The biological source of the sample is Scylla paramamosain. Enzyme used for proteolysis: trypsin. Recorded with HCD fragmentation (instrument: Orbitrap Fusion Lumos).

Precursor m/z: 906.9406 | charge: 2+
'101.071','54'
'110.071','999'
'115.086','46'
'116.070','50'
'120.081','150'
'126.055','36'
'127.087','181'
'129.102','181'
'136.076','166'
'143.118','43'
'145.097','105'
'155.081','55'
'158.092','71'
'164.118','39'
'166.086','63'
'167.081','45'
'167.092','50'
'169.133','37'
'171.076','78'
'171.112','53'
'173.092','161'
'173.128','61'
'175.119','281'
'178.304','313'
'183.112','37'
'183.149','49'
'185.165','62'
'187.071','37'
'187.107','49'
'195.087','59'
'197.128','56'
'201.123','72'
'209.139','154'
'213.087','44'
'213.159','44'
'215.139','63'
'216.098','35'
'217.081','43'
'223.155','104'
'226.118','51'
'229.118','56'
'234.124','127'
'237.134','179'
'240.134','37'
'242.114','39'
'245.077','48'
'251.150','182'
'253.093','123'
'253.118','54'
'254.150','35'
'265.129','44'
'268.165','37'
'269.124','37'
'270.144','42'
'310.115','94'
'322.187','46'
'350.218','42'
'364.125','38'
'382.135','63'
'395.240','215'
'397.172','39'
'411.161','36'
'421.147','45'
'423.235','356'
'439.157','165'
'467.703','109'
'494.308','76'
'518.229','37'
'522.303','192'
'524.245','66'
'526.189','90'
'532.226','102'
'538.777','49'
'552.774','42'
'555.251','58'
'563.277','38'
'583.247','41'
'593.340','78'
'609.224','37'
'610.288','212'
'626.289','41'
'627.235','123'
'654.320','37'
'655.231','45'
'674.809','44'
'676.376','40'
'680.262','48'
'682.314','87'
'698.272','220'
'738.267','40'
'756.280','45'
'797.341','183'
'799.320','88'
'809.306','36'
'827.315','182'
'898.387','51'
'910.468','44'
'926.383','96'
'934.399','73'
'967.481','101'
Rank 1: TALHVATSEGHDEIVSF (firm, 99%)
Modifications: none
Molecular formula: C79H121N21O28
Calculated monoisotopic mass: 1811.8690 Da
Mass error: -1.3 ppm
Bonds covered: 11 of 16
From protein: glutaminase (O3P69_016770, A0AAW0SZF9)
Taxon: Scylla paramamosain
Observed mass: 1811.867 Da
Order taken from the database: T1-A2, L3-H4, T7-E9, I14-V15
What each peak is:
110.071	H immonium
120.081	F immonium
145.097	a2
155.081	b2-H2O
166.086	y1
173.092	b2
253.118	y2
268.165	b3-H2O
310.115	GHD internal
322.187	ALH internal
350.218	LHV internal
364.125	HDE-H2O internal
382.135	HDE internal
395.240	a4
411.161	SEGH internal
423.235	b4
439.157	EGHD internal
494.308	a5
522.303	b5
552.774	b11^2+
593.340	b6
610.288	b12^2+
674.809	b13^2+
676.376	b7-H2O
910.468	b9
967.481	b10